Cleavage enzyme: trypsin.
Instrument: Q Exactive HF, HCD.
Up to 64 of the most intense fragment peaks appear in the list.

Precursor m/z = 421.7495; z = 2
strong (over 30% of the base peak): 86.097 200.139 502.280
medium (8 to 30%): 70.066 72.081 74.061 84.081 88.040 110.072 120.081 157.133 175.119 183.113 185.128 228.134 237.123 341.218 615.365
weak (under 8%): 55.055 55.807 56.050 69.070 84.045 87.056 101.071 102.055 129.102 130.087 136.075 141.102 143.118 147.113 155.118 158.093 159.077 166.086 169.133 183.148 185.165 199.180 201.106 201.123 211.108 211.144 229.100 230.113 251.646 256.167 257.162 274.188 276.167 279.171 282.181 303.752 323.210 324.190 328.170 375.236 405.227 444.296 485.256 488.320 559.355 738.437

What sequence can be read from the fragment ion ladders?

Precursor m/z 421.7495 at 2+ works out to 841.484 Da neutral mass.

y ladder from the C-terminus, baseline water + proton = 19.018:
y1 175.119: +156.101 = R
y2 274.188: +99.069 = V
y3 405.227: +131.039 = M
y4 502.280: +97.053 = P
y5 615.365: +113.085 = L/I
Whole peptide (MH+) minus the last y ion: 227.13 = a gap that fits A + R, or L/I + N, or Q + V (order open)

b-ion series, N-terminus onward, starting at 1.007 (a proton):
b2 228.134: +227.127 = a gap that fits A + R, or L/I + N, or Q + V (order open)
b3 341.218: +113.084 = L/I

Sequence with mass gaps: [gap 227.127]LPMVR. L stands for leucine or isoleucine, which have the same mass.

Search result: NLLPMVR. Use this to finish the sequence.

227.127 Da is NL, whose residues add up to 227.127.
Peptide mass: 841.484 Da (calculated).

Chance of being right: 98%
Peak labels: 70.066 immonium P | 72.081 immonium V | 86.097 immonium L/I | 87.056 a1 | 158.093 y1-17 | 175.119 y1 | 183.148 internal LP-28 | 200.139 a2 | 201.106 internal PM-28 | 211.108 b2-17 | 211.144 internal LP | 228.134 b2 | 229.100 internal PM | 251.646 y4^2 | 257.162 y2-17 | 274.188 y2 | 323.210 b3-18 | 324.190 b3-17 | 328.170 internal PMV | 341.218 b3 | 405.227 y3 | 485.256 y4-17 | 502.280 y4 | 615.365 y5